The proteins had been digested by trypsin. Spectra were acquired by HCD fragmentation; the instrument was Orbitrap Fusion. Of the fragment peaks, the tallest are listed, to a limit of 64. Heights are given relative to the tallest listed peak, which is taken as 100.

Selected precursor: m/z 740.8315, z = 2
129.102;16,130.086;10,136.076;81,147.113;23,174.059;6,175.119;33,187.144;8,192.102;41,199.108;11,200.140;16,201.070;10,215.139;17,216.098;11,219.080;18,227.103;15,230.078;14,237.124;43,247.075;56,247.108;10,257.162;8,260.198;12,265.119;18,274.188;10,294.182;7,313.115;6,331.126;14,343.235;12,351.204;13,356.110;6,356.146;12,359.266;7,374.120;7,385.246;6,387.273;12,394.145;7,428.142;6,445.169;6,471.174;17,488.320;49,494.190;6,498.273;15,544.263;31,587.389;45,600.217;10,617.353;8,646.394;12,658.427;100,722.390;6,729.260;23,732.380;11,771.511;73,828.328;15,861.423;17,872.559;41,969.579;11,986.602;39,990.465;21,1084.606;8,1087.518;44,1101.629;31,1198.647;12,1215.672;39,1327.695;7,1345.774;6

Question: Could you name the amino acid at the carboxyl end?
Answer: K, that is, lysine.

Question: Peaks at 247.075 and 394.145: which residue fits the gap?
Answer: Gap: 147.070 | Match: phenylalanine (F) | Residue mass: 147.068

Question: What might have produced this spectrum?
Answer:
- MDFPEEDEEVLK: 0.99

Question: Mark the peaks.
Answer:
y1	147.113
y2	260.198
y3	359.266
y5	617.353
y6	732.380
y7	861.423
y8	990.465
y9	1087.518
y9++	544.263
b2	247.075
b3	394.145
y1-H2O	129.102
y1-NH3	130.086
a2	219.080
int EED-H2O	356.110
int PEE	356.146
int EED	374.120
int PEED	471.174
int PEEDE	600.217
int PEEDEE	729.260

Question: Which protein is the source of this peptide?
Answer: GTPase Der (der, Q8RGV7), residues 167 to 178.

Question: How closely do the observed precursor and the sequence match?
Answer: Calculation gives m/z 740.8292, hence an error of +3.1 ppm.

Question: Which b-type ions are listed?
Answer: b2 and b3.